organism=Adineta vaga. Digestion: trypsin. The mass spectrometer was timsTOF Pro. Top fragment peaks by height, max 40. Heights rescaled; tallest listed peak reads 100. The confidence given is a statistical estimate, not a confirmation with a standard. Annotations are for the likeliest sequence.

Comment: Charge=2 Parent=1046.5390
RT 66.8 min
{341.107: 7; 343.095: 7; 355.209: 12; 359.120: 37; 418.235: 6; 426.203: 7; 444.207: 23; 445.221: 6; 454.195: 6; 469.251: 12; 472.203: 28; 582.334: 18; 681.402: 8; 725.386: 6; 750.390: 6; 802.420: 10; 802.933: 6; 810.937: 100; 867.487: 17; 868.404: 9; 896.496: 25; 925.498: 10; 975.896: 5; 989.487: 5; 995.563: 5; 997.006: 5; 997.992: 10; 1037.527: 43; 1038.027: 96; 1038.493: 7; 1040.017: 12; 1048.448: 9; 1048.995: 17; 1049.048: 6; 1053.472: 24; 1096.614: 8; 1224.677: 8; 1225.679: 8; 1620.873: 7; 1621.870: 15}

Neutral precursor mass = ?
2091.063 Da = 2 × (m/z − 1.00728).

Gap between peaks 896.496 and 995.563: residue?
With a residue mass of 99.068, valine (V) matches the gap of 99.067.

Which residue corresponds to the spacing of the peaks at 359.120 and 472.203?
The spacing of 113.083 matches leucine or isoleucine (L/I), whose residue mass is 113.084.

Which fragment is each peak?
810.937 [y(15)++], 1038.027 [p-NH3++], 1037.527 [p-H2O++], 359.120 [b(3)+], 472.203 [b(4)+], 896.496 [y(8)+], 444.207 [a(4)+], 582.334 [y(5)+], 867.487 [y(16)++], 355.209 [y(3)+], 469.251 [y(4)+], 802.420 [y(15)-NH3++], 868.404 [b(8)+], 1096.614 [y(10)+], 681.402 [y(6)+], 1225.679 [y(11)+ M+1], 1224.677 [y(11)+], 341.107 [b(3)-H2O+], 1620.873 [y(15)+], 454.195 [b(4)-H2O+], 995.563 [y(9)+]

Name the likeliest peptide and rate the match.
QDDIPLGEQTVSQVLNHAK [secure, 99%]

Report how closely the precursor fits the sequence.
The expected m/z is 1046.5371, making the error +1.8 ppm.

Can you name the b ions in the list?
b3, b4 and b8.